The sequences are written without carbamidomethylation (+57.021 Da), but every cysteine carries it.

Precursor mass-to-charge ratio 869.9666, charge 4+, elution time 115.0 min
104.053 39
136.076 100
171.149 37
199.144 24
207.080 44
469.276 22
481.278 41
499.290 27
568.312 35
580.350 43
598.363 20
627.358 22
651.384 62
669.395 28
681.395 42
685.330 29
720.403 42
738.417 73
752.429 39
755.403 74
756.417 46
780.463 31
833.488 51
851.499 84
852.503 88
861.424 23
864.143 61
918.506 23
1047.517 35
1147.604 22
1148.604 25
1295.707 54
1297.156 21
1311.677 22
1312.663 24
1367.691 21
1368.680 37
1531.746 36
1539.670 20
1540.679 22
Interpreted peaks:
y7	755.403
y14(3+)	499.290
y25(2+)	1295.707
y25(3+)	864.143
immonium M	104.053
Ranking:
1. AADSASSLALPAGTDMVGLRPDALLVTKPAEPSVR, tentative, 60%
2. other, tentative, 40%
Measured neutral mass: 3475.837 Da

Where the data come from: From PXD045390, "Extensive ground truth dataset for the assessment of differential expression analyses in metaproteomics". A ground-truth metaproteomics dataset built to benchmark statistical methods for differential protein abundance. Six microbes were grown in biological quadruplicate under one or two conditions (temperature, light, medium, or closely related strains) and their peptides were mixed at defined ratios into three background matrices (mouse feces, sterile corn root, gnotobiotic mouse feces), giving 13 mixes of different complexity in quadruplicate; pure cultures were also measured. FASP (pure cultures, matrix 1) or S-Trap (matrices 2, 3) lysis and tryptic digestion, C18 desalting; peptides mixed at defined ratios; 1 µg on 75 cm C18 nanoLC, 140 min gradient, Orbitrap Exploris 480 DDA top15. The peptides come from proteins digested with trypsin. Instrument: Orbitrap Exploris 480, HCD.